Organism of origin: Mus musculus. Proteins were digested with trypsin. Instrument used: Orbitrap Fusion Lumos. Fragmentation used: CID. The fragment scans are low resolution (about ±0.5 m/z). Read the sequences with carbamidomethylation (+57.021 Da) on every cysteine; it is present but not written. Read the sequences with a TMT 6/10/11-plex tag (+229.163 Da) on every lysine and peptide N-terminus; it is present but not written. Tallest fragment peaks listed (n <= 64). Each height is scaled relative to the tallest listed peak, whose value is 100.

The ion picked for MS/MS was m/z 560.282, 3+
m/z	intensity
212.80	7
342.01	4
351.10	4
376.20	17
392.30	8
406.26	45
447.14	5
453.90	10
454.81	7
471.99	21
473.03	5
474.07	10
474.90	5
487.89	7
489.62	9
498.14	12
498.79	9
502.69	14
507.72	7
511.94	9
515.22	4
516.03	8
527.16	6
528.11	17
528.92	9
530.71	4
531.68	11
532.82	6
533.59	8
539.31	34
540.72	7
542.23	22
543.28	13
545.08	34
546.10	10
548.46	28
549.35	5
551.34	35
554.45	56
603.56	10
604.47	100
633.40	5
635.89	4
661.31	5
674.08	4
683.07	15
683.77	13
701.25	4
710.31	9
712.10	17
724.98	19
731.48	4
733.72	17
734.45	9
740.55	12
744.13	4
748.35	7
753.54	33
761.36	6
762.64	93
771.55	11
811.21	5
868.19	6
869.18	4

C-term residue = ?
Histidine [H].

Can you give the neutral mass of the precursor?
1677.824 Da. Working: subtract the proton mass 1.00728 from the m/z, then multiply by 3.

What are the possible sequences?
RPGAAEPSPDGTTGH
Probability correct: 98%
Alternatives: none in contention

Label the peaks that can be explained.
604.47  b10++
762.64  b14++
554.45  parent-H2O+++
406.26  b6++
753.54  b14-H2O++
471.99  y5
724.98  b13-H2O++
683.77  b12++
498.14  b8++
473.03  y5 M+1